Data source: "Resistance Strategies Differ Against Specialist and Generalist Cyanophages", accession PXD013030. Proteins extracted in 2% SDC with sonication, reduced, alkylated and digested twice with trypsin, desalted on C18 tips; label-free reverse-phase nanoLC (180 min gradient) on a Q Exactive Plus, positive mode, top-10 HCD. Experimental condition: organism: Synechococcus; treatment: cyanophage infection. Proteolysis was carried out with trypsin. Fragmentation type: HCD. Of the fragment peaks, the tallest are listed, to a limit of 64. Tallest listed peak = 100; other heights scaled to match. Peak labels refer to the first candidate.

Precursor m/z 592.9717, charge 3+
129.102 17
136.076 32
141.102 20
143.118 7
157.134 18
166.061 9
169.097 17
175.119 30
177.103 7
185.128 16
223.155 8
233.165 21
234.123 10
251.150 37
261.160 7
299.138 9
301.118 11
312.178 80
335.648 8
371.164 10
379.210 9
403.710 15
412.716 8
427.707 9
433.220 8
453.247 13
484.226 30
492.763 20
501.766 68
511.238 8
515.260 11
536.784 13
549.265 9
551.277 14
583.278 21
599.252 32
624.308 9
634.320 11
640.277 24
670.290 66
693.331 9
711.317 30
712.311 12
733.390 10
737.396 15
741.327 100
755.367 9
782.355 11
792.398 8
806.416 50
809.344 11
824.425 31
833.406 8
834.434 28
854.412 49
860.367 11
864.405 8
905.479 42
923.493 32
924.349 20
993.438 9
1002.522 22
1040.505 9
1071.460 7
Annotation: y1 +R = 175.119, y2 +H = 312.178, y4 +GD = 484.226, y5 +D = 599.252, y6 +A = 670.290, y6^2 = 335.648, y7 +A = 741.327, y7^2 = 371.164, y8 +L = 854.412, y8^2 = 427.707, y10 +SV = 1040.505, b2 +LH = 251.150, b3 +Q = 379.210, b6 +STG = 624.308, b7 +L = 737.396, b8 +S = 824.425, b8^2 = 412.716, b9 +V = 923.493, y15-17^2 = 755.367, b8-18 = 806.416, b8-18^2 = 403.710, b9-18 = 905.479, b9-18^2 = 453.247, a2 = 223.155, internal-LA-28 = 157.134, internal-LA = 185.128
Call: LHQSTGLSVLAADGDHR
Reliability: confident, 99%
Alternative assignments: none found
Modifications: none | Precursor mass error: +1.0 ppm | Intensity explained: 56% | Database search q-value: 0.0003